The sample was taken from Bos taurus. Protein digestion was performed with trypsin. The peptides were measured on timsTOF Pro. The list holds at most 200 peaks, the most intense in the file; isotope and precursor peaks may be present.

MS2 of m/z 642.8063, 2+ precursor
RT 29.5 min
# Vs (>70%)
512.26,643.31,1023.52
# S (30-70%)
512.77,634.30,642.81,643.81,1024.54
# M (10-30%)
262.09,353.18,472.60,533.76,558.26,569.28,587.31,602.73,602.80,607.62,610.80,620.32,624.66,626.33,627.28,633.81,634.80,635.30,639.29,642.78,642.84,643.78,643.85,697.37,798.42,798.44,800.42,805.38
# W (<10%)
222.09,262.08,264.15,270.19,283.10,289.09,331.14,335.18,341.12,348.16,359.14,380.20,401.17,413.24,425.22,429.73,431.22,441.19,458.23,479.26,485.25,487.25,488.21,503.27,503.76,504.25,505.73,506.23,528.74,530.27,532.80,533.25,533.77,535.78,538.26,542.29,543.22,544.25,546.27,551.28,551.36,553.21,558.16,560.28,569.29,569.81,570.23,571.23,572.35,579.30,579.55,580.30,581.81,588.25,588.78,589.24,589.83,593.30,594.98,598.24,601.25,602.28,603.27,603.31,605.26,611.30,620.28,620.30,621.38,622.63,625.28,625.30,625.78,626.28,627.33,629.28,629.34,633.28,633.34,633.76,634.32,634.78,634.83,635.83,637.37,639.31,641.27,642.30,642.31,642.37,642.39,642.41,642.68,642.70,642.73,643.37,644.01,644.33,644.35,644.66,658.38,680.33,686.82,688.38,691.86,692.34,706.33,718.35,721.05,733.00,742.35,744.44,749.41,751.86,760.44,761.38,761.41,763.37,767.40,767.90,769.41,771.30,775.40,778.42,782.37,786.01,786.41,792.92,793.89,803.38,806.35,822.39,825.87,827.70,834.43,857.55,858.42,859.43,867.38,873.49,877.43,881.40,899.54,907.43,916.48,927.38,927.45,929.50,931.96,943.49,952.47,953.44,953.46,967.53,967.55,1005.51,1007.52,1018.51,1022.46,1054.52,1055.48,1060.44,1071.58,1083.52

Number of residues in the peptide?
Residues: 11.

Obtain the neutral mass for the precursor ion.
Take the m/z, subtract 1.00728, multiply what remains by 2, and you get 1283.598 Da.

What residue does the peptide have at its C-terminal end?
Lysine, K.

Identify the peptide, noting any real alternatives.
#1 M(+15.99)NPQTAFFQGK 99%

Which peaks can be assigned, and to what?
| m/z | ion |
|---|---|
| 262.08 | b2 |
| 331.14 | a3 |
| 341.12 | b3-18 |
| 359.14 | b3 |
| 479.26 | y4 |
| 503.27 | y9-18^2 |
| 503.76 | y9-17^2 |
| 512.26 | y9^2 |
| 512.77 | y9^2 13C |
| 560.28 | y10-18^2 |
| 569.29 | y10^2 |
| 570.23 | b5-18 |
| 571.23 | b5-17 |
| 588.25 | b5 |
| 610.80 | precursor-64^2 |
| 626.33 | y5 |
| 627.33 | y5 13C |
| 633.81 | precursor-18^2 |
| 634.30 | precursor-17^2 |
| 634.80 | precursor-17^2 13C |
| 635.30 | precursor-17^2 13C2 |
| 642.81 | precursor^2 |
| 643.31 | precursor^2 13C |
| 643.81 | precursor^2 13C2 |
| 680.33 | y6-17 |
| 692.34 | int PQTAFF |
| 697.37 | y6 |
| 742.35 | b7-64 |
| 798.42 | y7 |
| 806.35 | b7 |
| 1005.51 | y9-18 |
| 1023.52 | y9 |